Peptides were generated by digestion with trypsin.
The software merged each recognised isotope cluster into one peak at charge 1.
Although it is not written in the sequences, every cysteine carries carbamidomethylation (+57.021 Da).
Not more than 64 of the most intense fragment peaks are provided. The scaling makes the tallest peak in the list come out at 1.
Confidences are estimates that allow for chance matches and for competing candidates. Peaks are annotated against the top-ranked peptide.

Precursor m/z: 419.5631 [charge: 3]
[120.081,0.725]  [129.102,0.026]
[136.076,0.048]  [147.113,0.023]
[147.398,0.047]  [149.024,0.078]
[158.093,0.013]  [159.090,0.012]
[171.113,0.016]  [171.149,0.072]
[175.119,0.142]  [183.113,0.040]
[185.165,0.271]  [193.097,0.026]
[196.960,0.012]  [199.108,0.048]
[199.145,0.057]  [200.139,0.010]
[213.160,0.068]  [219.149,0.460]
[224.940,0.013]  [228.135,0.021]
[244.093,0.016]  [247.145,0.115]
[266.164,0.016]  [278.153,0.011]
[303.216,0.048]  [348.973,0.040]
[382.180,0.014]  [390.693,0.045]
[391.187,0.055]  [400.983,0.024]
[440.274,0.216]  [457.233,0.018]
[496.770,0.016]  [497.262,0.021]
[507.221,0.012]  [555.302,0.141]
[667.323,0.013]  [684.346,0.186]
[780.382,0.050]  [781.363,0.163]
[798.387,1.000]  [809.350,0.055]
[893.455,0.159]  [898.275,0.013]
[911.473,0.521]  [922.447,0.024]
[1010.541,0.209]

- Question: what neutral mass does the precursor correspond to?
  Computed: 1255.667 Da. Method: (m/z − 1.00728) × 3.

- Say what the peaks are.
  y(6)+ at 798.39, imm(F) at 120.08, y(7)+ at 911.47, a(2)+ at 219.15, internal VL-CO at 185.17, y(3)+ at 440.27, y(8)+ at 1010.54, y(5)+ at 684.35, y(6)-NH3+ at 781.36, y(7)-H2O+ at 893.46, y(1)+ at 175.12, y(4)+ at 555.30, b(2)+ at 247.15, internal VV-CO at 171.15, internal VL at 213.16, internal VV at 199.15, y(6)-NH3++ at 391.19, y(6)-H2O+ at 780.38, y(2)+ at 303.22, y(6)-H2O++ at 390.69, internal LN at 228.14, y(8)-NH3++ at 497.26, internal NE at 244.09, internal HK at 266.16, y(8)-H2O++ at 496.77, y(1)-NH3+ at 158.09, y(5)-NH3+ at 667.32, y(4)++ at 278.15, internal LN-CO at 200.14

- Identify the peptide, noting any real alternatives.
  FVVLNEDHKR
Est. probability: 0.99

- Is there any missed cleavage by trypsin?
  1: after K9.

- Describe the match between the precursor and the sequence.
  Theoretical m/z = 419.5630, thus error = +0.1 ppm.